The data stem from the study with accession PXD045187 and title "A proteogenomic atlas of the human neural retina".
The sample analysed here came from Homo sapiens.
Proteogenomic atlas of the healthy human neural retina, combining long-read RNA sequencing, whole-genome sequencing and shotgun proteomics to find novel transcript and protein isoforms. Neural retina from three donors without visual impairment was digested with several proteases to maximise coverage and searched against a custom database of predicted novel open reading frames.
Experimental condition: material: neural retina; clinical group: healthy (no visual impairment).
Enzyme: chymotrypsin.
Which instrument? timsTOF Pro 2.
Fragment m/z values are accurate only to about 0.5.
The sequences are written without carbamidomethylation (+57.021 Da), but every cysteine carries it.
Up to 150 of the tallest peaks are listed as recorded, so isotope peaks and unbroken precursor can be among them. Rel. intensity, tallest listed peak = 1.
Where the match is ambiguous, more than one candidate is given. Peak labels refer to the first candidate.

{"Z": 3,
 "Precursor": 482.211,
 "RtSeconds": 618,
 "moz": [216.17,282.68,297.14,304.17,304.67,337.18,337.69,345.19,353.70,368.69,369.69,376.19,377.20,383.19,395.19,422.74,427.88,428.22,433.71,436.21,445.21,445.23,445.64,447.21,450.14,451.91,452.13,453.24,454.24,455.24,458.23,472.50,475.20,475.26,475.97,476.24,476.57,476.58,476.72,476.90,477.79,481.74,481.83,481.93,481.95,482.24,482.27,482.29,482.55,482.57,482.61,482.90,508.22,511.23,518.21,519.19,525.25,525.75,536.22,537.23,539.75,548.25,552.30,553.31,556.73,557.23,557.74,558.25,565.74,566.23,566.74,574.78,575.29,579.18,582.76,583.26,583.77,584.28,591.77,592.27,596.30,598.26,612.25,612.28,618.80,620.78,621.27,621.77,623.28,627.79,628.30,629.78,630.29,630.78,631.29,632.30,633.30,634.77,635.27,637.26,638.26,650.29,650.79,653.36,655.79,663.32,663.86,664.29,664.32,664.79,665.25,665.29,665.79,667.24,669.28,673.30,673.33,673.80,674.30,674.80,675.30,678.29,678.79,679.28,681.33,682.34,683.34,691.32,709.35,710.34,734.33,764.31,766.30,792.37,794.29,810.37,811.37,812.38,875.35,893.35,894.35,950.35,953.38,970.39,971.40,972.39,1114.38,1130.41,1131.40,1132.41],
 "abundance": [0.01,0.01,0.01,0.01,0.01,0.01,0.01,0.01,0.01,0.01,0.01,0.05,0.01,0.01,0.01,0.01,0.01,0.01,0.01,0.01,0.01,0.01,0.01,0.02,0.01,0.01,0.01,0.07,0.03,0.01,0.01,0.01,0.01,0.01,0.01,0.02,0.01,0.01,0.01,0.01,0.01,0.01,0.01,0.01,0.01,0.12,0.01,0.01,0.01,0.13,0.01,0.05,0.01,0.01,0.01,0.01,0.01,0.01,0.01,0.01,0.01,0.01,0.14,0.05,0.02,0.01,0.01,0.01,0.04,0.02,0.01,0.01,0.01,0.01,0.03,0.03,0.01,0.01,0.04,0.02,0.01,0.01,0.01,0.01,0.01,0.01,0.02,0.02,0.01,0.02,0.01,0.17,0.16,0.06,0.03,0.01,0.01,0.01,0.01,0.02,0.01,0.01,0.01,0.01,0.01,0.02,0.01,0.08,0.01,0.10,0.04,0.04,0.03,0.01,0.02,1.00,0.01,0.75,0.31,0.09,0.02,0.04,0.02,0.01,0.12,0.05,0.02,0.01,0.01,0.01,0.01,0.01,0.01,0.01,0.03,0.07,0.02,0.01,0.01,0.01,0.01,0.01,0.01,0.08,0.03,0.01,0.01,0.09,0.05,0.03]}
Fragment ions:
- y(3), 453.24
- y(4), 552.30
- y(5), 681.33
- y(6), 810.37
- y(7), 970.39
- y(8), 1130.41
- y(9)^2+, 629.78
- y(10)^2+, 673.30
- y(8)-18^2+, 556.73
- y(5)-17 or y(10)-18^2+, 664.29
- y(3) M+1, 454.24
- y(4) M+1, 553.31
- y(5) M+1, 682.34
- y(6) M+1, 811.37
- y(7) M+1, 971.40
- y(8) M+1, 1131.40
Top hit: VSKCCEEVRDY
Certainty: very strong, 99%
Other contenders: nothing close
Modifications: only the fixed ones; Molecular formula: C58H93N17O22S2; Bond coverage: 8 of 10; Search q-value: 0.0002; Protein: Guanine nucleotide-binding protein G(T) subunit gamma-T1 (GNGT1, P63211); Residues: 33-43; Organism: Homo sapiens; Neutral mass: 1443.611 Da; Order taken from the database: R9-Y11